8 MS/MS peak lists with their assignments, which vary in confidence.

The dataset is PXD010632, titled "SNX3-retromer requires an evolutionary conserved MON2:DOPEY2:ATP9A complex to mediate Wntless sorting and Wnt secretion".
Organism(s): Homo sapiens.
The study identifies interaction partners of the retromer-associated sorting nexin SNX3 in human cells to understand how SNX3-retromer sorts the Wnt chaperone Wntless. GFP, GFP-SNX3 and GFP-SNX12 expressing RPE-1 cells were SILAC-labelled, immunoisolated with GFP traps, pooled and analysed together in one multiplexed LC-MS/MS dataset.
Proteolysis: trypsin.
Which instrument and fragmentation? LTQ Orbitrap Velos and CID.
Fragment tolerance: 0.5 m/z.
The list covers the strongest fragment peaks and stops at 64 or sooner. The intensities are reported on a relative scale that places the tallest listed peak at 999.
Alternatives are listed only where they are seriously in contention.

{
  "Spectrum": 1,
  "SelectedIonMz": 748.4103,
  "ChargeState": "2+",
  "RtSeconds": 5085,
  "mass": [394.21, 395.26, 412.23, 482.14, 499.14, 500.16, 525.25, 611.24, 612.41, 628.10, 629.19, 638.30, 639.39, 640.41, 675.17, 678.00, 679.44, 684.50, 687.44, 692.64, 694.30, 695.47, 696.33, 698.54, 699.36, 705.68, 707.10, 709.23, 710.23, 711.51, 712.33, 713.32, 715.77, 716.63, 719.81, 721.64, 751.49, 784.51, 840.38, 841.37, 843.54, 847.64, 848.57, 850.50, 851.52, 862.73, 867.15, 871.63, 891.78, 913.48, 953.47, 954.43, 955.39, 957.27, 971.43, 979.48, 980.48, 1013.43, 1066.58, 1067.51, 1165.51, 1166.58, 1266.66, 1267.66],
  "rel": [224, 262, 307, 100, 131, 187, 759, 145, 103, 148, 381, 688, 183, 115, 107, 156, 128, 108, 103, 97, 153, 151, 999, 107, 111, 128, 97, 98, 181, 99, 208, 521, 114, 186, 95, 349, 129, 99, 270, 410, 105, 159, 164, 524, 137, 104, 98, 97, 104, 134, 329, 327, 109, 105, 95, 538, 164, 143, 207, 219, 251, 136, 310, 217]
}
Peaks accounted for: y3+ at 412.23, y4+ at 525.25, y5+ at 638.30, y6+ at 751.49, y7+ at 850.50, y8+ at 979.48, y10+ at 1165.51, y11+ at 1266.66, y12++ at 684.50, b9+ at 971.43, y3-H2O+ at 394.21, b5-H2O+ at 499.14, b5-NH3+ at 500.16, b6-NH3+ at 629.19, b8-H2O+ at 840.38, b8-NH3+ at 841.37, b9-H2O+ at 953.47, b10-H2O+ at 1066.58, b10-NH3+ at 1067.51, y5+ isotope at 639.39, y7+ isotope at 851.52, y8+ isotope at 980.48, y10+ isotope at 1166.58, y11+ isotope at 1267.66
Top candidate: QTTGEEVLLIQEK[Label:13C(6)15N(2)] (0.99)
Modifications: a heavy SILAC label on K13
Bonds covered: 9 of 12
Species: Homo sapiens

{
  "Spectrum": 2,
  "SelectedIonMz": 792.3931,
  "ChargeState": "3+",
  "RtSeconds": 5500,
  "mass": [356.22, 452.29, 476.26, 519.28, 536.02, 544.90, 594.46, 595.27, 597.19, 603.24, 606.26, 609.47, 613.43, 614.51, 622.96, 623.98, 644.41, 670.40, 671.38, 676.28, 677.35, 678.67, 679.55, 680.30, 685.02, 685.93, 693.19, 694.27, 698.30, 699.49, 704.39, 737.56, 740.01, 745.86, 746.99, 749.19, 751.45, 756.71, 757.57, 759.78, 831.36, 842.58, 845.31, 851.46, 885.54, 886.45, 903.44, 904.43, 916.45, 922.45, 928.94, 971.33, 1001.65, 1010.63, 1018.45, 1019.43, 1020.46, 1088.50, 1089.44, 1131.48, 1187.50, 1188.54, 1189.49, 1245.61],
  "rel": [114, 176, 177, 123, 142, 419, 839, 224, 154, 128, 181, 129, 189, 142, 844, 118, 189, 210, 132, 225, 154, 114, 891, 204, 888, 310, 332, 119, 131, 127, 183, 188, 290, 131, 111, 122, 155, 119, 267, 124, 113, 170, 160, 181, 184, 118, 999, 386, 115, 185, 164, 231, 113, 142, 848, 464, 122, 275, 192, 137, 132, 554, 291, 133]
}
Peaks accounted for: y3+ at 356.22, y4+ at 519.28, y5+ at 606.26, y6+ at 693.19, y8+ at 903.44, y8++ at 452.29, y9+ at 1018.45, y10+ at 1131.48, y11+ at 1188.54, y12++ at 644.41, b4+ at 476.26, b7+ at 831.36, b9+ at 1088.50, b9++ at 544.90, b10+ at 1187.50, b10++ at 594.46, b11++ at 622.96, b12++ at 679.55, b16++ at 885.54, b17++ at 928.94, b18++ at 1010.63, y6-NH3+ at 676.28, b12-H2O++ at 670.40, y6+ isotope at 694.27, y8+ isotope at 904.43, y9+ isotope at 1019.43, b9+ isotope at 1089.44, y11+ isotope at 1189.49
Top candidate: HPLQPEEQEVGIDPLSSYSNK[Label:13C(6)15N(2)] (0.99)
Modifications: a heavy SILAC label on K21
Bonds covered: 11 of 20
Species: Homo sapiens

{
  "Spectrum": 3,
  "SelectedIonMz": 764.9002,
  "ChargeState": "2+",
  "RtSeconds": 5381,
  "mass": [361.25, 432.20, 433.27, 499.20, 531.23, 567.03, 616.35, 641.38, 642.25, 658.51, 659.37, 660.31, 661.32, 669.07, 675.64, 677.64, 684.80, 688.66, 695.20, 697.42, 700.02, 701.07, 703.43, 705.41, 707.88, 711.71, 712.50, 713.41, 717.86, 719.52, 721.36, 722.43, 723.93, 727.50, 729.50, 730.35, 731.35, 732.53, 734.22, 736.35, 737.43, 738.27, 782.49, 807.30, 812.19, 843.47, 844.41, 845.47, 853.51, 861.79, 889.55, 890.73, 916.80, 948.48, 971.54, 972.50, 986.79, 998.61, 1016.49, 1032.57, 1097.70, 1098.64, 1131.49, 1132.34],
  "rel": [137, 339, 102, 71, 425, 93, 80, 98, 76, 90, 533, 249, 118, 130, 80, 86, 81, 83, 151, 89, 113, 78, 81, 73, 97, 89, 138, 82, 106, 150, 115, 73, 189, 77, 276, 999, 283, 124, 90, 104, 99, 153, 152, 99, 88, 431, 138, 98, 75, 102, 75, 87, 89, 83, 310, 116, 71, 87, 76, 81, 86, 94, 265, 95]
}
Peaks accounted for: y2+ at 361.25, y3+ at 432.20, y4+ at 531.23, y5+ at 659.37, y6+ at 730.35, y7+ at 843.47, y8+ at 971.54, y9+ at 1131.49, b9+ at 998.61, b10+ at 1097.70, b8-NH3+ at 853.51, y3+ isotope at 433.27, y5+ isotope at 660.31, y6+ isotope at 731.35, y7+ isotope at 844.41, y8+ isotope at 972.50, y9+ isotope at 1132.34
Top candidate: IGLNC[Carbamidomethyl]QLAQVAE[Carbamidomethyl]R (0.75)

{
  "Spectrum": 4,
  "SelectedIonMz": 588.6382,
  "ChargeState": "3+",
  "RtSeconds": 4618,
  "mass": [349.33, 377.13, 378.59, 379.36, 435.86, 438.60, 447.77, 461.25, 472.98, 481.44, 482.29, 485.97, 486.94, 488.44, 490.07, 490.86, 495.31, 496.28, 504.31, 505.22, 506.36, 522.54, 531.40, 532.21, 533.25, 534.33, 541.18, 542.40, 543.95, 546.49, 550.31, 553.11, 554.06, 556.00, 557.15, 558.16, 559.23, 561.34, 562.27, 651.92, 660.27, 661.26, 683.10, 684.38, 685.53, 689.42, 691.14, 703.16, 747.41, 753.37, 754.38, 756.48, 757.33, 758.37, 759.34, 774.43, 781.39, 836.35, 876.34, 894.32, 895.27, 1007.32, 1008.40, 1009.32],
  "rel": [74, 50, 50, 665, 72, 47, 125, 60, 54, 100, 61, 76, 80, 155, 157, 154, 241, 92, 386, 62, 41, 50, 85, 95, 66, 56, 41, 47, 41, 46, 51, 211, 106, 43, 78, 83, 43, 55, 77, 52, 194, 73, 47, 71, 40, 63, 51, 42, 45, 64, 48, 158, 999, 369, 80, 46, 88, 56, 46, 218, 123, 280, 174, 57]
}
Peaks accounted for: y3+ at 461.25, y4+ at 532.21, y6+ at 660.27, y7+ at 757.33, y7++ at 379.36, y8++ at 435.86, b9+ at 894.32, b9++ at 447.77, b10+ at 1007.32, b10++ at 504.31, b11++ at 553.11, b9-H2O+ at 876.34, b10-H2O++ at 495.31, b16-H2O++ at 781.39, y6+ isotope at 661.26, y7+ isotope at 758.37, b9+ isotope at 895.27, b10+ isotope at 1008.40
Top candidate: LSHEGPGSELPAGALYR[Label:13C(6)15N(4)] (0.90)
Modifications: a heavy SILAC label on R17
Bonds covered: 5 of 16
Species: Homo sapiens

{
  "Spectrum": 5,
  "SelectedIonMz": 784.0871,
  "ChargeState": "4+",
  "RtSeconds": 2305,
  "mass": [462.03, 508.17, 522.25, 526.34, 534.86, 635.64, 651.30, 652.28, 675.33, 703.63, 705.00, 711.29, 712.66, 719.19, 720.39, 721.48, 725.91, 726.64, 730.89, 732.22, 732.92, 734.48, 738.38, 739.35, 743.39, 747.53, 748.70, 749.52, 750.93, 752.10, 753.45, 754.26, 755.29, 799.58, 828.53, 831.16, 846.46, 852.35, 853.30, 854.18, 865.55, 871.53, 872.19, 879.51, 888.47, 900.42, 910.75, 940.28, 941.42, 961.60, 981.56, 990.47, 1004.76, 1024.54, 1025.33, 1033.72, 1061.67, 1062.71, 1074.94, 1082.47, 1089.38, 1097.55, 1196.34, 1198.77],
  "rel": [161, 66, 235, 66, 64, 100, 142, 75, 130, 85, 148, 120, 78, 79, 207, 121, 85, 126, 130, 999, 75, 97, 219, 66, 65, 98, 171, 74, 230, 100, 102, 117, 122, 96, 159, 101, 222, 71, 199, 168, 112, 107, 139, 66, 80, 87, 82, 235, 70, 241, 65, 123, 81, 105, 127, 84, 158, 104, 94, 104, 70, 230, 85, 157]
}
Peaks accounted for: y4+ at 522.25, y5+ at 651.30, y6+ at 738.38, y7+ at 853.30, y8+ at 940.28, y19++ at 1033.72, b9++ at 534.86, b17++ at 961.60, b20++ at 1097.55, b20+++ at 732.22, b22++ at 1198.77, y5+ isotope at 652.28, y6+ isotope at 739.35, y8+ isotope at 941.42
Top candidate: NK[Label:13C(6)15N(2)]DQSEQETSDADQHVTSNASDSESSYR[Label:13C(6)15N(4)] (0.90)
Modifications: a heavy SILAC label on K2 and a heavy SILAC label on R28
Bonds covered: 7 of 27
Species: Homo sapiens

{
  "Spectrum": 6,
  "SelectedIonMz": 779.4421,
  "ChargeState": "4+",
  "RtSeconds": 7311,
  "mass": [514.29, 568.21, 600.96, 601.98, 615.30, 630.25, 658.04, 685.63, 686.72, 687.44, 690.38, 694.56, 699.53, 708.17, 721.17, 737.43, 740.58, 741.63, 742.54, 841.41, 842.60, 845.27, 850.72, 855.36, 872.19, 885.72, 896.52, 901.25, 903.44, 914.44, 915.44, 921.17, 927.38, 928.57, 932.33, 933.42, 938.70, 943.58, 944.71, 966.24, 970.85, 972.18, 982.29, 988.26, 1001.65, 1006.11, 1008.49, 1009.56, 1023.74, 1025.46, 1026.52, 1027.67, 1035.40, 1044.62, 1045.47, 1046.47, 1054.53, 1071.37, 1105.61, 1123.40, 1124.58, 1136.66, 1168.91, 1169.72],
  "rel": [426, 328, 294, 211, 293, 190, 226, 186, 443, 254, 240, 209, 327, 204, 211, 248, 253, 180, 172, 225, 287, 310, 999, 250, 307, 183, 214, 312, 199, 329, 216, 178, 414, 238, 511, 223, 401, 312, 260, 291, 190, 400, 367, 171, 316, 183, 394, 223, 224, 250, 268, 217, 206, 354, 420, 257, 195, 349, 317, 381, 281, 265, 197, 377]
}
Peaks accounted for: y5+ at 568.21, y9+ at 1008.49, y10+ at 1123.40, y15++ at 850.72, y17++ at 943.58, y19++ at 1044.62, y26+++ at 982.29, b8+ at 914.44, b9++ at 514.29, b11++ at 615.30, b16++ at 872.19, b21++ or y21++ at 1168.91, b8+ isotope at 915.44, y9+ isotope at 1009.56, y10+ isotope at 1124.58
Top candidate: VAIEHLDK[Label:13C(6)15N(2)]ISDSVLVDIK[Label:13C(6)15N(2)]DTEPLIQTAK[Label:13C(6)15N(2)] (0.99)
Modifications: a heavy SILAC label on K8, a heavy SILAC label on K18 and a heavy SILAC label on K28
Bonds covered: 9 of 27
Species: Homo sapiens

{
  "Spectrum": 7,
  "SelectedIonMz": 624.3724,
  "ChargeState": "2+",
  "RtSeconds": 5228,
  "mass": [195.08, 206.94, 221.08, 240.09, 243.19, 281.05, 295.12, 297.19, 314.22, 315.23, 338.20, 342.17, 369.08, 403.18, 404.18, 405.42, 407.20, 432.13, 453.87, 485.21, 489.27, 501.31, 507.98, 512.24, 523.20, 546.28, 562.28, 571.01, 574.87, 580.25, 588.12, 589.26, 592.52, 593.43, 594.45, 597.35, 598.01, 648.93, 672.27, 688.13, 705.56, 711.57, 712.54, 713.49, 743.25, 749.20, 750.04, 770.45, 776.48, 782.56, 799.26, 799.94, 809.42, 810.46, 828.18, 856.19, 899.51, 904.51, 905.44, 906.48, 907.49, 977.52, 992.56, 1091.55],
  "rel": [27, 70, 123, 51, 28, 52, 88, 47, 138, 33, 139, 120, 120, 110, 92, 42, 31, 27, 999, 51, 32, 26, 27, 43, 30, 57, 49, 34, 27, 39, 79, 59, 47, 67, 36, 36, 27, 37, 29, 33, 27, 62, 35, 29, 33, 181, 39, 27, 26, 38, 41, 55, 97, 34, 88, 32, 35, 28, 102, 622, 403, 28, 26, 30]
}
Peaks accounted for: y4+ at 512.24, y7+ at 809.42, y8+ at 906.48, y8++ at 453.87, y9+ at 977.52, y11+ at 1091.55, b5+ at 342.17, y2-NH3+ at 281.05, y5-H2O+ at 593.43, a4+ at 243.19, a5+ at 314.22, y7+ isotope at 810.46, y8+ isotope at 907.49
Top candidate: GVGGAPPTVTLLR[Label:13C(6)15N(4)] (0.98)
Modifications: a heavy SILAC label on R13
Bonds covered: 5 of 12
Species: Homo sapiens

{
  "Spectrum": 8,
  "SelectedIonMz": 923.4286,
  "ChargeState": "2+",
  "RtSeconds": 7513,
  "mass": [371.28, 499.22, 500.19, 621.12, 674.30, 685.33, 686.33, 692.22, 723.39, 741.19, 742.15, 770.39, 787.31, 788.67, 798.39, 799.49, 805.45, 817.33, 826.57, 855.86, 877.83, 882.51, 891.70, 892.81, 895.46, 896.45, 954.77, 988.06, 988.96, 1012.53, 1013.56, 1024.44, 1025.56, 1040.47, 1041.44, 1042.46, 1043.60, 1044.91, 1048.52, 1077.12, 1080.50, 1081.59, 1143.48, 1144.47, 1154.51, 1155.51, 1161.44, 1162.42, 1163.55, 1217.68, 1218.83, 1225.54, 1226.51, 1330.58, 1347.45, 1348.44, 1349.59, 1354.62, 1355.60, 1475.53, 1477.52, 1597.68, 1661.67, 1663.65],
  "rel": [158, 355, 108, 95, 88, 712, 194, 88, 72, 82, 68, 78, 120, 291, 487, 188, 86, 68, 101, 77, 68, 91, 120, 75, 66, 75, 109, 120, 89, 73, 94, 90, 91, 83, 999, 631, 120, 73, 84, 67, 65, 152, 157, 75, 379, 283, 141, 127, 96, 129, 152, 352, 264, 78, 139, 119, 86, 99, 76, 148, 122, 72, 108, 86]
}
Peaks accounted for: y2+ at 371.28, y3+ at 499.22, y4+ at 685.33, y5+ at 798.39, y7+ at 1041.44, y8+ at 1154.51, y9+ at 1225.54, y10+ at 1354.62, y12+ at 1597.68, b5+ at 621.12, b6+ at 692.22, b10+ at 1161.44, b11+ at 1347.45, b12+ at 1475.53, b13+ at 1661.67, y6-H2O+ at 895.46, y6-NH3+ at 896.45, y7-NH3+ at 1024.44, b7-H2O+ at 787.31, b10-H2O+ at 1143.48, b11-NH3+ at 1330.58, y3+ isotope at 500.19, y4+ isotope at 686.33, y7+ isotope at 1042.46, y8+ isotope at 1155.51, b10+ isotope at 1162.42, y9+ isotope at 1226.51, b11+ isotope at 1348.44, y10+ isotope at 1355.60
Top candidate: M[Oxidation]TDQEAIQDLWQWR[Label:13C(6)15N(4)] (0.99)
Modifications: oxidation on M1 and a heavy SILAC label on R14
Bonds covered: 10 of 13
Species: Homo sapiens